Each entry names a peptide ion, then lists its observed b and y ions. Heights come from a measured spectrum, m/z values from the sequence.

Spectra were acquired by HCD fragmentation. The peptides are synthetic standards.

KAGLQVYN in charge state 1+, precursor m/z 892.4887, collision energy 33
133.0608 : 13 y1 / 200.1394 : 21 b2
257.1608 : 12 b3 / 296.1241 : 30 y2
395.1925 : 8 y3 / 498.3035 : 56 b5
523.2511 : 11 y4 / 597.3719 : 100 b6
760.4352 : 51 b7 / 764.3937 : 5 y7

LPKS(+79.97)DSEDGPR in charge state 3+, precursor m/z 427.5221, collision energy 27
175.1190 : 15 y1 / 272.1717 : 10 y2
311.1358 : 3 b5(2+) / 329.1932 : 53 y3
444.2201 : 41 y4 / 573.2627 : 10 y5
584.2375 : 100 y10(2+) / 660.2947 : 6 y6
775.3217 : 5 y7 / 942.3201 : 11 y8

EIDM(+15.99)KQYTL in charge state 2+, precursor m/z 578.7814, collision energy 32
132.1019 : 63 y1 / 233.1496 : 100 y2
243.1339 : 20 b2 / 396.2129 : 5 y3
505.1963 : 5 b4 / 524.2715 : 5 y4
633.2913 : 10 b5 / 652.3665 : 29 y5
761.3498 : 20 b6 / 799.4019 : 17 y6
914.4288 : 39 y7 / 924.4131 : 15 b7

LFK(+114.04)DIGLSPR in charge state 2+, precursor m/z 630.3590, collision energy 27
175.1190 : 8 y1 / 261.1598 : 16 b2
272.1717 : 23 y2 / 359.2037 : 46 y3
472.2878 : 11 y4 / 500.2827 : 76 y8(2+)
503.2976 : 45 b3 / 529.3093 : 71 y5
573.8170 : 77 y9(2+) / 618.3246 : 17 b4
642.3933 : 42 y6 / 731.4086 : 19 b5
757.4203 : 100 y7 / 788.4301 : 7 b6
901.5142 : 17 b7 / 988.5462 : 17 b8
999.5582 : 84 y8 / 1146.6266 : 6 y9

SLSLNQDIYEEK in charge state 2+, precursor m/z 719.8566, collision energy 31
147.1128 : 14 y1 / 201.1234 : 100 b2
276.1554 : 30 y2 / 288.1554 : 50 b3
401.2395 : 2 b4 / 405.1980 : 23 y3
462.7191 : 1 y7(2+) / 515.2824 : 3 b5
519.7405 : 7 y8(2+) / 568.2613 : 66 y4
576.2826 : 2 y9(2+) / 619.7986 : 1 y10(2+)
643.3409 : 3 b6 / 681.3454 : 28 y5
758.3679 : 2 b7 / 796.3723 : 38 y6
924.4309 : 23 y7 / 1038.4739 : 67 y8
1151.5579 : 19 y9 / 1238.5900 : 47 y10

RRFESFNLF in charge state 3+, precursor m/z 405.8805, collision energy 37
157.1084 : 6 b2(2+) / 166.0863 : 65 y1
230.6426 : 2 b3(2+) / 279.1703 : 2 y2
295.1639 : 29 b4(2+) / 313.2095 : 3 b2
338.6799 : 37 b5(2+) / 412.2141 : 26 b6(2+)
469.2356 : 100 b7(2+) / 530.2665 : 3 y8(2+)
589.3205 : 3 b4 / 676.3525 : 5 b5
823.4210 : 9 b6 / 937.4639 : 9 b7

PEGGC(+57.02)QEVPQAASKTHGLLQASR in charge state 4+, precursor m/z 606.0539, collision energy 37
175.1190 : 12 y1 / 227.1026 : 9 b2
262.1510 : 3 y2 / 284.1241 : 7 b3
333.1881 : 6 y3 / 341.1456 : 12 b4
441.2512 : 9 y8(2+) / 461.2467 : 13 y4
491.7751 : 5 y9(2+) / 501.1762 : 28 b5
522.2900 : 31 y15(3+) / 555.8226 : 7 y10(2+)
574.3307 : 19 y5 / 599.3386 : 14 y11(2+)
629.2348 : 31 b6 / 634.8571 : 24 y12(2+)
670.3757 : 58 y13(2+) / 687.4148 : 7 y6
734.4050 : 16 y14(2+) / 744.4363 : 47 y7
758.2774 : 67 b7 / 782.9313 : 100 y15(2+)
832.4656 : 4 y16(2+) / 857.3458 : 16 b8
881.4952 : 40 y8 / 982.5428 : 40 y9
1110.6378 : 11 y10 / 1197.6698 : 15 y11
1268.7069 : 10 y12 / 1339.7440 : 12 y13

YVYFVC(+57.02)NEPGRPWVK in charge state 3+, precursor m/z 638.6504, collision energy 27
147.1128 : 10 y1 / 246.1812 : 2 y2
263.1390 : 26 b2 / 420.2480 : 2 y7(2+)
426.2024 : 5 b3 / 529.3133 : 6 y4
541.7907 : 2 y9(2+) / 621.8060 : 23 y10(2+)
671.3403 : 32 y11(2+) / 672.3392 : 1 b5
744.8745 : 33 y12(2+) / 826.4061 : 100 y13(2+)
839.4886 : 14 y7 / 875.9403 : 11 y14(2+)
968.5312 : 2 y8 / 1082.5741 : 4 y9
1242.6049 : 5 y10 / 1341.6732 : 2 y11

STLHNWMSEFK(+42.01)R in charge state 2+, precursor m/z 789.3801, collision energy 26
175.1190 : 11 y1 / 189.0870 : 4 b2
345.2245 : 2 y2 / 439.2299 : 32 b4
492.2929 : 8 y3 / 553.2729 : 28 b5
621.3355 : 3 y4 / 638.7982 : 100 y9(2+)
695.3403 : 35 y10(2+) / 708.3675 : 29 y5
739.3522 : 16 b6 / 745.8641 : 3 y11(2+)
839.4080 : 40 y6 / 870.3927 : 12 b7
1025.4873 : 55 y7 / 1139.5303 : 80 y8
1276.5891 : 17 y9 / 1403.6412 : 4 b11

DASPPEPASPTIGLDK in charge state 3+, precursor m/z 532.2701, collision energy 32
147.1128 : 36 y1 / 187.0713 : 93 b2
262.1397 : 30 y2 / 273.1683 : 5 y5(2+)
274.1034 : 32 b3 / 372.2185 : 38 y7(2+)
375.2238 : 9 y3 / 415.7346 : 4 y8(2+)
432.2453 : 73 y4 / 499.7795 : 26 y10(2+)
545.3293 : 43 y5 / 597.2515 : 7 b6
612.8271 : 8 y12(2+) / 646.3770 : 47 y6
661.3535 : 100 y13(2+) / 743.4298 : 41 y7
830.4618 : 16 y8 / 901.4989 : 7 y9
998.5517 : 27 y10 / 1224.6471 : 11 y12

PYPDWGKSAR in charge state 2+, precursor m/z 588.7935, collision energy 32
175.1190 : 5 y1 / 261.1234 : 24 b2
333.1881 : 5 y3 / 352.6956 : 11 y6(2+)
410.2090 : 7 y7(2+) / 458.7354 : 98 y8(2+)
461.2831 : 3 y4 / 518.3045 : 16 y5
540.2671 : 16 y9(2+) / 704.3839 : 41 y6
819.4108 : 14 y7 / 916.4636 : 100 y8
1079.5269 : 5 y9